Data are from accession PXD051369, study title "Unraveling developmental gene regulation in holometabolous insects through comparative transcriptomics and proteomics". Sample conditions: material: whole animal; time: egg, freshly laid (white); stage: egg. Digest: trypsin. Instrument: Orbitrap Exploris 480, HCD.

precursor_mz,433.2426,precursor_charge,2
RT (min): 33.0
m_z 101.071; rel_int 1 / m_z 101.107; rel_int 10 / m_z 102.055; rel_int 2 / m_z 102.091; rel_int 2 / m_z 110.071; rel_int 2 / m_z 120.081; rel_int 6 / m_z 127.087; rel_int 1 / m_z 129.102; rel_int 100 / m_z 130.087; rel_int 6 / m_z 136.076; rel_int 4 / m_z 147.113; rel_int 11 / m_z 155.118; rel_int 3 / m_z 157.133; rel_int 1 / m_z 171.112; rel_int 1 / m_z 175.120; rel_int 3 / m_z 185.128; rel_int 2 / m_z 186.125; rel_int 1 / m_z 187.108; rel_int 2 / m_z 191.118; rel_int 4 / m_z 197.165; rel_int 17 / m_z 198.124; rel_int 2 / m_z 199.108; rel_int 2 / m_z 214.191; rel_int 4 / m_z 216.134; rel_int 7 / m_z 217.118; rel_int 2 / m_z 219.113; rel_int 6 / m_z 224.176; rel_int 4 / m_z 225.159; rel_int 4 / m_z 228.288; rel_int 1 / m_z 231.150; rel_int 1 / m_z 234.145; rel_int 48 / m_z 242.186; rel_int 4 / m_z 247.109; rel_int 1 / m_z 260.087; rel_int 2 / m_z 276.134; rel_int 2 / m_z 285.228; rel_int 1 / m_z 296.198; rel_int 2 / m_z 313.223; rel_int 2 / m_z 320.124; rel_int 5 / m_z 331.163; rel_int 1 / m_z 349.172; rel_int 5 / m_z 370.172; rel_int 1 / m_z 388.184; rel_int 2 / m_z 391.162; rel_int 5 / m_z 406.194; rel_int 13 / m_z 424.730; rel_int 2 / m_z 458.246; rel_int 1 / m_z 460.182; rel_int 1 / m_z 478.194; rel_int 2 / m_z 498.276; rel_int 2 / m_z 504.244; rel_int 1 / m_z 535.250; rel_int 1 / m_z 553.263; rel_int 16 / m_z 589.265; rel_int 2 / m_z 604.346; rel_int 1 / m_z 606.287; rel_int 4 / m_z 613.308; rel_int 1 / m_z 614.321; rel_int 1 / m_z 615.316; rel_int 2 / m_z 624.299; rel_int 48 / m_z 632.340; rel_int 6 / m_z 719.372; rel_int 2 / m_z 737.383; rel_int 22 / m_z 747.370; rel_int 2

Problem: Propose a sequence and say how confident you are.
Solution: KIAFGDSK [confident]

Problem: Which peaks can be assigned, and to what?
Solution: 101.107 (a1) | 120.081 (immonium F) | 129.102 (y1-H2O) | 130.087 (y1-NH3) | 147.113 (y1) | 157.133 (internal IA-CO) | 185.128 (internal IA) | 191.118 (internal AF-CO) | 214.191 (a2) | 216.134 (y2-H2O) | 217.118 (y2-NH3) | 219.113 (internal AF) | 224.176 (b2-H2O) | 225.159 (b2-NH3) | 234.145 (y2) | 242.186 (b2) | 260.087 (internal GDS) | 276.134 (internal AFG) | 285.228 (a3) | 296.198 (b3-NH3) | 313.223 (b3) | 320.124 (internal FGD) | 331.163 (y3-H2O) | 349.172 (y3) | 388.184 (y4-H2O) | 391.162 (internal AFGD) | 406.194 (y4) | 424.730 (prec-NH3++) | 535.250 (y5-H2O) | 553.263 (y5) | 604.346 (a6) | 606.287 (y6-H2O) | 615.316 (b6-NH3) | 624.299 (y6) | 632.340 (b6) | 719.372 (b7) | 737.383 (y7)

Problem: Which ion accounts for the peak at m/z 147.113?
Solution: m/z 147.113 is assigned as y1, that is, the last residue (K), charge 1+.

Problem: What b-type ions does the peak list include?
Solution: b2, b3, b6 and b7.

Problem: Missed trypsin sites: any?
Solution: Total missed: 1 (after K1).

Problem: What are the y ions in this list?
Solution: y1, y2, y3, y4, y5, y6 and y7.